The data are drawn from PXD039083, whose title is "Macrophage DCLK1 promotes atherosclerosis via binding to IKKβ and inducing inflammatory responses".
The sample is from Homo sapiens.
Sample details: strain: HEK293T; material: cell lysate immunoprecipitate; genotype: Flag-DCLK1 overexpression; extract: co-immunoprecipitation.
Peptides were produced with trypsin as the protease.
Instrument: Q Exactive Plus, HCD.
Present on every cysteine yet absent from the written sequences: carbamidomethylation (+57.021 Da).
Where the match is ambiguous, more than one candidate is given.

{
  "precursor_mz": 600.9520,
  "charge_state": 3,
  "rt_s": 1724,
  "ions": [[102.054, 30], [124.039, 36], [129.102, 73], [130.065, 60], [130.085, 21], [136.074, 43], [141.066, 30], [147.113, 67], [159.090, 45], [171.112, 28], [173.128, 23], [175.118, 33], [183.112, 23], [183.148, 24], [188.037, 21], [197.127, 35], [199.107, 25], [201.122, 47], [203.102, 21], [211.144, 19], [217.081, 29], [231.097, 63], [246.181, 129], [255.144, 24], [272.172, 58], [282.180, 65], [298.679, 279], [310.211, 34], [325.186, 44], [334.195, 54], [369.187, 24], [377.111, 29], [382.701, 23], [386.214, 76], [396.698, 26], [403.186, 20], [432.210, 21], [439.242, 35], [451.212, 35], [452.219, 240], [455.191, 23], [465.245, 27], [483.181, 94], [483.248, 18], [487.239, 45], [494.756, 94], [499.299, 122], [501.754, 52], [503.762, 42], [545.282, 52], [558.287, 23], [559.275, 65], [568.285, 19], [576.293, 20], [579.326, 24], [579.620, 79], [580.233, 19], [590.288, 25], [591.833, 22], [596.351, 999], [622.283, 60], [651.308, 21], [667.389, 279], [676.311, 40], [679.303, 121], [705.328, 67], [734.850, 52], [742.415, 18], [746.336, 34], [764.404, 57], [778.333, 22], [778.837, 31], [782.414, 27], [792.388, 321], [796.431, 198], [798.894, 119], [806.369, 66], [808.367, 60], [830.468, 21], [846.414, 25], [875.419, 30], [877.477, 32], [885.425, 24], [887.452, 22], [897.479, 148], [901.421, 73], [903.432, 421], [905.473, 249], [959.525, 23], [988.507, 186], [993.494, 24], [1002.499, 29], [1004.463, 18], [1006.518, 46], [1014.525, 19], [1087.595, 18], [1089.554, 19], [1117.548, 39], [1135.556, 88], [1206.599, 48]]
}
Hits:
#1 GM(ox)KDRLEFWCTDVK	90%
Calculated monoisotopic mass: 1799.8335 Da
Mass error: +0.4 ppm
Share of listed intensity explained: 13%
Backbone bonds with an ion: 7 of 13
Source protein: 26S proteasome non-ATPase regulatory subunit 13 (PSMD13, Q9UNM6)
Order taken from the database: G1-M2, D4-E7, C10-D12
Fragment matches: y1 at 147.113, y2 at 246.181, y5 at 622.283, y6 at 808.367, y11^2+ at 734.850, y12^2+ at 798.894, b7 at 846.414, b8 at 993.494, b9^2+ at 590.288, b12^2+ at 778.333, y1-18 at 129.102, y1-17 at 130.085, b2-64 at 141.066, b7-64 at 782.414, precursor-64^3+ at 579.620, imm(E) at 102.054, imm(W) at 159.090, b12^2+ iso1 at 778.837